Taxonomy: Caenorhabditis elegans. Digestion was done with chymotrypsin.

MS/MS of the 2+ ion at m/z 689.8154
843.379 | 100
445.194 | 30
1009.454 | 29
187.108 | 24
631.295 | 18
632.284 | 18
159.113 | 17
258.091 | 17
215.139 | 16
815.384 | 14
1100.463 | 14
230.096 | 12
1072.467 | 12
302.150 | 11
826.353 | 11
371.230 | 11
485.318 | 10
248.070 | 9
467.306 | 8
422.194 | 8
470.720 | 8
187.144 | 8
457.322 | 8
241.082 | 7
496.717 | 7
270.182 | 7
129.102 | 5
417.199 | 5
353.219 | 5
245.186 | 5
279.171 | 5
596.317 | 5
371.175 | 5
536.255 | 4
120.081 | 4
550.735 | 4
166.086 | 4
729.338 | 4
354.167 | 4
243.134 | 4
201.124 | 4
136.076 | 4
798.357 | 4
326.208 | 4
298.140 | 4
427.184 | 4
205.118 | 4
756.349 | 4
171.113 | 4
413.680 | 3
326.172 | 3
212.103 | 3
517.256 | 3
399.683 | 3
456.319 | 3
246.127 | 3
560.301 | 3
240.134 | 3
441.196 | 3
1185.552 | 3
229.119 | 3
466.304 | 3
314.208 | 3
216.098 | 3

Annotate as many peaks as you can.
y1 at 166.086, y2 at 279.171, y4 at 536.255, b2 at 248.070, b4 at 517.256, b5 at 632.284, b6 at 729.338, b7 at 843.379, b7^2 at 422.194, b8^2 at 470.720, b9 at 1100.463, b9^2 at 550.735, b7-17 at 826.353, b7-17^2 at 413.680, a7 at 815.384, a9 at 1072.467, internal-PC[+57.0215]I at 371.175, immonium F at 120.081

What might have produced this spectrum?
SC[+57.0215]IRDPNPC[+57.0215]IF
Confidence: 99%